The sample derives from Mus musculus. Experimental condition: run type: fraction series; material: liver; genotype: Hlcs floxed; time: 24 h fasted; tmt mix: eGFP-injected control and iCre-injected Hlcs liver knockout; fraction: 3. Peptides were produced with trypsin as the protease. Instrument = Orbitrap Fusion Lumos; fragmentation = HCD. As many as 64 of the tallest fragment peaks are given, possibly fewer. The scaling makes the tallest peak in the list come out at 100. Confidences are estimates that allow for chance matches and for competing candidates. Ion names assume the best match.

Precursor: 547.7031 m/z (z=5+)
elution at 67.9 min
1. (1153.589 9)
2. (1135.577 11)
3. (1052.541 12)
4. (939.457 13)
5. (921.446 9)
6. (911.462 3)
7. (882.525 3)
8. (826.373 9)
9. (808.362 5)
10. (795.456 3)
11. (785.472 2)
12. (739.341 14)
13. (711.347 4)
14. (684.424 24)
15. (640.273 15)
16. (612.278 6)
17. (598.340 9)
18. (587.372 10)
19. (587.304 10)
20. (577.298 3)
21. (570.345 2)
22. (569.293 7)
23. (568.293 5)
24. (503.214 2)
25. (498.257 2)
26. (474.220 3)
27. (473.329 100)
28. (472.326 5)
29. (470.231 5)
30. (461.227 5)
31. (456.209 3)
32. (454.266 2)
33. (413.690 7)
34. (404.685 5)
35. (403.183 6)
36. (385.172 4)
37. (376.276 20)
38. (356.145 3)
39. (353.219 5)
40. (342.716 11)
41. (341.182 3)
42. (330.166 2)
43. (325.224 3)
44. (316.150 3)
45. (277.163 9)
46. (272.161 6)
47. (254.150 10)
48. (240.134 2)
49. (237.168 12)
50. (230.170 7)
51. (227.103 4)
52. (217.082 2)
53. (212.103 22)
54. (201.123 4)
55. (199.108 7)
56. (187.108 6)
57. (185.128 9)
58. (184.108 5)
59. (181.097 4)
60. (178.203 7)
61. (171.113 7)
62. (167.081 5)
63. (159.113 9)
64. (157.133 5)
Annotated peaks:
157.133	a2
159.113	int. SV-CO
171.113	int. TP-CO
181.097	int. TP-H2O
184.108	int. PN-CO
185.128	b2
187.108	int. SV
199.108	int. TP
201.123	int. VT
212.103	int. PN
217.082	int. TD
227.103	int. PE
230.170	whole tag
237.168	y2^2+
254.150	b3-H2O
272.161	b3
316.150	int. VTD
330.166	int. TDI
342.716	y4^2+
353.219	b4-H2O
356.145	int. PEE
376.276	y1
403.183	int. SVTD
454.266	b5-H2O
473.329	y2
503.214	int. PEEF
569.293	b6-H2O
570.345	y3-NH3
587.304	b6
587.372	y3
640.273	int. PEEFH
684.424	y4
739.341	int. PEEFHV
785.472	y5
882.525	y6
Top candidate: IASVTDIPEEFHVSLLTPTPNPK[+229.1629] [0.90]
Mods: a TMT 6/10/11-plex tag on K23
Intensity explained: 68%
Bond coverage: 9 of 22
From protein: Aldehyde oxidase 3 (Aox3, G3X982)
Observed mass: 2733.479 Da